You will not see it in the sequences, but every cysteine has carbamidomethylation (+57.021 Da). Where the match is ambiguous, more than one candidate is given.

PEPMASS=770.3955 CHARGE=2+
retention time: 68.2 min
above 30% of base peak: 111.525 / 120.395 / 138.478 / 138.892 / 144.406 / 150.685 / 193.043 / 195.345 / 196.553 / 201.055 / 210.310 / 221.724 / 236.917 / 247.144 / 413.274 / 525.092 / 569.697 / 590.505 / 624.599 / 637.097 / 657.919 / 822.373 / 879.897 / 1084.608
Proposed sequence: VFLTSGLGGM(ox)SGAQAK
How sure: 60%
Neutral mass: 1538.776 Da
Peak assignments: 247.144: b2; 822.373: y9

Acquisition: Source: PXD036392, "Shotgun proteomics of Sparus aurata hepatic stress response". The biological material was derived from Sparus aurata. Conditions of this sample: material: liver; trial: hypoxia; time: 48 h. The proteins had been digested by trypsin. MS used: Q Exactive.